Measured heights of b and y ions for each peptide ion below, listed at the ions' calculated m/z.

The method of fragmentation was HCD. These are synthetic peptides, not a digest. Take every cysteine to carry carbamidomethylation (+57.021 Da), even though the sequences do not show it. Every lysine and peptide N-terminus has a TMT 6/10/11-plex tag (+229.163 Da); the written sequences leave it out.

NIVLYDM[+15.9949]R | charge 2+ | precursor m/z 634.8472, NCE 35
175.119 (rel. int. 23) y1
322.154 (rel. int. 90) y2
344.213 (rel. int. 41) b1
457.297 (rel. int. 49) b2
556.366 (rel. int. 62) b3
669.450 (rel. int. 44) b4
832.513 (rel. int. 13) b5
947.540 (rel. int. 100) b6

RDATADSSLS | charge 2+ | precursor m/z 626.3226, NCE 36
106.050 (rel. int. 2) y1
219.134 (rel. int. 10) y2
372.714 (rel. int. 3) b5++
386.271 (rel. int. 2) b1
430.227 (rel. int. 100) b6++
473.743 (rel. int. 22) b7++
501.298 (rel. int. 6) b2
517.259 (rel. int. 65) b8++
572.335 (rel. int. 1) b3
573.801 (rel. int. 22) b9++
673.383 (rel. int. 1) b4
744.420 (rel. int. 2) b5
859.447 (rel. int. 10) b6
946.479 (rel. int. 4) b7
1033.511 (rel. int. 16) b8

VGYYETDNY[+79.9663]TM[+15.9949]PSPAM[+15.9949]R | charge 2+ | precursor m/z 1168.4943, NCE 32
175.119 (rel. int. 42) y1
322.154 (rel. int. 5) y2
329.239 (rel. int. 96) b1
386.260 (rel. int. 40) b2
490.244 (rel. int. 34) y4
549.323 (rel. int. 67) b3
577.276 (rel. int. 2) y5
674.329 (rel. int. 34) y6
712.387 (rel. int. 43) b4
821.364 (rel. int. 6) y7
841.429 (rel. int. 55) b5
922.412 (rel. int. 4) y8
942.477 (rel. int. 20) b6
1057.504 (rel. int. 100) b7
1165.442 (rel. int. 2) y9
1171.547 (rel. int. 13) b8
1279.485 (rel. int. 12) y10
1394.512 (rel. int. 4) y11
1414.577 (rel. int. 14) b9
1495.559 (rel. int. 5) y12
1515.624 (rel. int. 9) b10
1662.660 (rel. int. 8) b11
1787.665 (rel. int. 3) y14
1846.744 (rel. int. 3) b13

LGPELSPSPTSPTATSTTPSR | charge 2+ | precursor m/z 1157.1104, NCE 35
175.119 (rel. int. 10) y1
262.151 (rel. int. 1) y2
343.254 (rel. int. 66) b1
359.204 (rel. int. 21) y3
400.276 (rel. int. 46) b2
460.251 (rel. int. 8) y4
497.328 (rel. int. 3) b3
561.299 (rel. int. 5) y5
626.371 (rel. int. 78) b4
648.331 (rel. int. 10) y6
652.328 (rel. int. 4) y13++
739.455 (rel. int. 58) b5
744.370 (rel. int. 3) y15++
749.379 (rel. int. 9) y7
787.886 (rel. int. 1) y16++
820.416 (rel. int. 8) y8
826.487 (rel. int. 75) b6
921.464 (rel. int. 3) y9
923.540 (rel. int. 2) b7
957.476 (rel. int. 2) y19++
985.987 (rel. int. 3) y20++
1010.572 (rel. int. 28) b8
1018.516 (rel. int. 28) y10
1105.548 (rel. int. 14) y11
1206.596 (rel. int. 5) y12
1208.672 (rel. int. 8) b10
1295.704 (rel. int. 14) b11
1303.649 (rel. int. 34) y13
1390.681 (rel. int. 11) y14
1487.734 (rel. int. 100) y15
1493.805 (rel. int. 3) b13
1564.842 (rel. int. 3) b14
1574.766 (rel. int. 48) y16
1665.890 (rel. int. 3) b15
1687.850 (rel. int. 20) y17
1752.922 (rel. int. 1) b16
1816.892 (rel. int. 3) y18
1853.969 (rel. int. 1) b17
1913.945 (rel. int. 14) y19
1955.017 (rel. int. 3) b18
1970.967 (rel. int. 28) y20

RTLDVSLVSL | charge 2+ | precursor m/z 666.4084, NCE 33
132.102 (rel. int. 8) y1
219.134 (rel. int. 40) y2
318.202 (rel. int. 4) y3
386.271 (rel. int. 1) b1
407.753 (rel. int. 5) b5++
451.269 (rel. int. 28) b6++
507.811 (rel. int. 100) b7++
557.345 (rel. int. 94) b8++
600.861 (rel. int. 44) b9++
715.430 (rel. int. 8) b4
814.498 (rel. int. 2) b5
901.530 (rel. int. 7) b6
1014.615 (rel. int. 18) b7
1113.683 (rel. int. 10) b8
1200.715 (rel. int. 1) b9

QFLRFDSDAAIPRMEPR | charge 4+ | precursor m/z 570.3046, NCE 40
120.081 (rel. int. 21) F immonium
175.119 (rel. int. 30) y1
272.172 (rel. int. 100) y2
358.229 (rel. int. 19) b1
387.745 (rel. int. 7) b4++
393.208 (rel. int. 5) y6++
401.214 (rel. int. 1) y3
449.750 (rel. int. 2) y7++
461.279 (rel. int. 1) b5++
485.269 (rel. int. 1) y8++
505.297 (rel. int. 19) b2
518.792 (rel. int. 20) b6++
520.787 (rel. int. 17) y9++
532.255 (rel. int. 6) y4
562.309 (rel. int. 3) b7++
578.301 (rel. int. 2) y10++
582.988 (rel. int. 5) b13+++
618.381 (rel. int. 6) b3
619.822 (rel. int. 49) b8++
621.817 (rel. int. 9) y11++
626.668 (rel. int. 1) b14+++
655.341 (rel. int. 19) b9++
669.682 (rel. int. 7) b15+++
679.330 (rel. int. 4) y12++
690.859 (rel. int. 16) b10++
747.401 (rel. int. 3) b11++
752.864 (rel. int. 2) y13++
785.409 (rel. int. 1) y6

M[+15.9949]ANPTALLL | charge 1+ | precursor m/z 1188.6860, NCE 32
245.186 (rel. int. 3) y2
358.270 (rel. int. 1) y3
377.206 (rel. int. 36) b1
429.307 (rel. int. 2) y4
448.243 (rel. int. 26) b2
562.286 (rel. int. 100) b3
627.408 (rel. int. 17) y6
659.338 (rel. int. 6) b4
741.451 (rel. int. 2) y7
760.386 (rel. int. 26) b5
831.423 (rel. int. 51) b6
944.507 (rel. int. 49) b7
1057.591 (rel. int. 26) b8

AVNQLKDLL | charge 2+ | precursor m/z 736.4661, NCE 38
301.207 (rel. int. 36) b1
400.276 (rel. int. 22) b2
514.319 (rel. int. 13) b3
556.863 (rel. int. 15) b6++
586.366 (rel. int. 2) y8++
614.377 (rel. int. 100) b7++
642.377 (rel. int. 18) b4
670.919 (rel. int. 16) b8++
717.471 (rel. int. 13) y4
755.461 (rel. int. 13) b5
830.555 (rel. int. 8) y5
958.613 (rel. int. 6) y6
1072.656 (rel. int. 15) y7
1171.725 (rel. int. 7) y8